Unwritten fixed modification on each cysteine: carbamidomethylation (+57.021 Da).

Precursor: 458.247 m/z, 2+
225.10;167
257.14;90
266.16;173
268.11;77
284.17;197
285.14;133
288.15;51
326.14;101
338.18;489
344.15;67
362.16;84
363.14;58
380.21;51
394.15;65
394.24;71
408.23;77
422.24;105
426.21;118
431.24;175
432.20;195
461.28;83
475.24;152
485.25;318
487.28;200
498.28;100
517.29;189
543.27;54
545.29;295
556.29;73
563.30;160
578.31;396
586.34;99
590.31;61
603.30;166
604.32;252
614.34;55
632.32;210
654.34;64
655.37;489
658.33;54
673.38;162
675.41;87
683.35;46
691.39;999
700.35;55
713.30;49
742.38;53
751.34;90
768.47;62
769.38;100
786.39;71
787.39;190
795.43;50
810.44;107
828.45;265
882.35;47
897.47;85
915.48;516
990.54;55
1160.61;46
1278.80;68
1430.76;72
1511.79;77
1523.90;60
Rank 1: SHLFFHK [very strong]
Mods: none
Chemical formula: C45H62N12O9
Calculated monoisotopic mass: 914.4763 Da
Bonds covered: 6 of 6
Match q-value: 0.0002
From protein: Ubiquitin carboxyl-terminal hydrolase 7 (Usp7, E9PXY8)
Position in protein: 196-202
Neutral mass: 914.479 Da
Explained peaks: b2 at 225.10 | y2-H2O at 266.16 | y2 at 284.17 | b3 at 338.18 | int LFF at 408.23 | y3 at 431.24 | int FFH at 432.20 | b4 at 485.25 | int HLFF at 545.29 | y4 at 578.31 | a5 at 604.32 | b5 at 632.32 | y5 at 691.39 | b6 at 769.38 | y6 at 828.45 | parent at 915.48

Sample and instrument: In terms of species, the sample is from Mus musculus. Recorded for this sample: treatment: proximity-dependent biotinylation of Lima1 interactors; extract: anti-biotin antibody enrichment of biotinylated peptides. Enzymatic digestion was performed using trypsin. Spectra were acquired on timsTOF Pro. Note that fragments of known charge are reported as if singly charged.